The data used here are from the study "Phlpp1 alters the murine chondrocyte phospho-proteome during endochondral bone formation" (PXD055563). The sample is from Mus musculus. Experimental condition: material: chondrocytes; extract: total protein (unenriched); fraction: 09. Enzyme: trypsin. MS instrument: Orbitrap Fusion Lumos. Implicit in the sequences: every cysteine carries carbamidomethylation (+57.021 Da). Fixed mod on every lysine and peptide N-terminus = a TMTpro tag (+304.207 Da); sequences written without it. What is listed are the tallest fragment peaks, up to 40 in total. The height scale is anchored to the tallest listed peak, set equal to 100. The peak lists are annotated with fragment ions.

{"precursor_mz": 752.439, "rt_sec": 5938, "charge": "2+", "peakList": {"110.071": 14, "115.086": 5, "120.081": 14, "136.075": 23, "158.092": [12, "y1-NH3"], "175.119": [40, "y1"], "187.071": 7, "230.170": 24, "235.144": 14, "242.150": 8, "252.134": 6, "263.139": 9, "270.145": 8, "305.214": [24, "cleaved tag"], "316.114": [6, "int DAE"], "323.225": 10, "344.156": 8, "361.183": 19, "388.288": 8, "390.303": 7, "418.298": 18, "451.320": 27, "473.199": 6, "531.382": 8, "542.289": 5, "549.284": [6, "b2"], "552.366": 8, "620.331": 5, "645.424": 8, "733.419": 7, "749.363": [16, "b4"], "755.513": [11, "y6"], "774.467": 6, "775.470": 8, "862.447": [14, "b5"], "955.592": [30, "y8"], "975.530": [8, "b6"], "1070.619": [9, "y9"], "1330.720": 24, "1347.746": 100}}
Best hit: EDAELLLQIR (99%)
Molecular formula: C60[13C]7H115N15[15N]2O21; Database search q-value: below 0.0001; Protein: SUMO-activating enzyme subunit 1 (Sae1, Q9R1T2); Observed mass: 1502.863 Da; Order not shown by the fragments: A3-E4, L7-I9